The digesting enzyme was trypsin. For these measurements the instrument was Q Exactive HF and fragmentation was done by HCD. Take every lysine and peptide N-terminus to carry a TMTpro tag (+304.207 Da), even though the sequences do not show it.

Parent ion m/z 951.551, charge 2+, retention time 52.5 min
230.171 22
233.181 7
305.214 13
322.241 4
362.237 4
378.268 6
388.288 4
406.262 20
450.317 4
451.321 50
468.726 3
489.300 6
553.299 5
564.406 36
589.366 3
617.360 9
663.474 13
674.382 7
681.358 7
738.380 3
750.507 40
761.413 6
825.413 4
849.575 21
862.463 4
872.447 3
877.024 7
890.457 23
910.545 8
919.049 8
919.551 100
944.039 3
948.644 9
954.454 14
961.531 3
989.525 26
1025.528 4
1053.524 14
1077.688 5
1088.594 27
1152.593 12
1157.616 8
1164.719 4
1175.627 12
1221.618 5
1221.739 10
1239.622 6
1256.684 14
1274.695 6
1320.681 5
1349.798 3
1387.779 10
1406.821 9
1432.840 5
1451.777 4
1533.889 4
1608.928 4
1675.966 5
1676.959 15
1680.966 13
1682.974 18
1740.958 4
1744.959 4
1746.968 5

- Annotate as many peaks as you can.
  451.321 (y1 +K); 564.406 (y2 +L); 663.474 (y3 +V); 750.507 (y4 +S); 849.575 (y5 +V); 948.644 (y6 +V); 1077.688 (y7 +E); 1164.719 (y8 +S); 1221.739 (y9 +G); 1349.798 (y10 +Q); 406.262 (b1 +T); 553.299 (b2 +M[+15.9949]); 681.358 (b3 +Q); 738.380 (b4 +G); 825.413 (b5 +S); 954.454 (b6 +E); 1053.524 (b7 +V); 1152.593 (b8 +V); 1239.622 (b9 +S); 1451.777 (b11 +VL); 1432.840 (y11-64); 489.300 (b2-64); 617.360 (b3-64); 674.382 (b4-64); 761.413 (b5-64); 890.457 (b6-64); 989.525 (b7-64); 1088.594 (b8-64); 1175.627 (b9-64); 1221.618 (b9-18); 1274.695 (b10-64); 1320.681 (b10-18); 1387.779 (b11-64); 378.268 (a1); 1025.528 (a7); 919.551 (p-64(2+)); 305.214 (whole tag)

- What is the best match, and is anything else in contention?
  TM[+15.9949]QGSEVVSVLK
Match confidence: near certain, 99%

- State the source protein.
  Programmed cell death 6-interacting protein (Pdcd6ip, Q9WU78), residues 542 to 553.

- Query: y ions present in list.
  y1, y2, y3, y4, y5, y6, y7, y8, y9 and y10.

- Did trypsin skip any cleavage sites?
  There are none.

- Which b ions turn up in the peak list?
  b1, b2, b3, b4, b5, b6, b7, b8, b9 and b11.